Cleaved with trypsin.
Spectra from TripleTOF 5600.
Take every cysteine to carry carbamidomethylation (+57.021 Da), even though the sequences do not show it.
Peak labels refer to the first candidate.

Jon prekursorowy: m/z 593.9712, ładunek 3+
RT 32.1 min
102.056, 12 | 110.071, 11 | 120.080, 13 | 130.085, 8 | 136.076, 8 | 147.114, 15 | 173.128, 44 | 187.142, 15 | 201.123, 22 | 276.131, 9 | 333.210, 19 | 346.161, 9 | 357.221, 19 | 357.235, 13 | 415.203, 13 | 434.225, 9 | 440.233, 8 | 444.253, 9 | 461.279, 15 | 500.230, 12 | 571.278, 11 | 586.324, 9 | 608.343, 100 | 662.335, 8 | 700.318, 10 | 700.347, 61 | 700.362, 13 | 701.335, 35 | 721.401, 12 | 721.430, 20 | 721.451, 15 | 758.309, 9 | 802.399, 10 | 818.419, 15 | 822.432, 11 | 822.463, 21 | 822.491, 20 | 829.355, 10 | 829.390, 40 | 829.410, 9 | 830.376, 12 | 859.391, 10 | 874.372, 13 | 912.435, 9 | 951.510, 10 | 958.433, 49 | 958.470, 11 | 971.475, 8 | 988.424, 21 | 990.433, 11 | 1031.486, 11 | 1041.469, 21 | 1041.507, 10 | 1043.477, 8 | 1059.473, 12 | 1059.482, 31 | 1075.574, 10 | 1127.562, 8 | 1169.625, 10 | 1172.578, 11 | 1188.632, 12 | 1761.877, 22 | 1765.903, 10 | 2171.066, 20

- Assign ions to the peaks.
  147.114 -> y1, 333.210 -> y3, 461.279 -> y4, 608.343 -> y5, 721.430 -> y6, 822.463 -> y7, 951.510 -> y8, 201.123 -> b2, 357.221 -> b3, 700.347 -> b6, 829.390 -> b7, 415.203 -> b7++, 958.433 -> b8, 1059.482 -> b9, 1172.578 -> b10, 130.085 -> y1-NH3, 444.253 -> y4-NH3, 1041.469 -> b9-H2O, 173.128 -> a2, 1031.486 -> a9, 500.230 -> internal-RPMD, 102.056 -> immonium E, 120.080 -> immonium F

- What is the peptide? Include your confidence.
    SLRPMDEETIFQSVK (prob. 99%)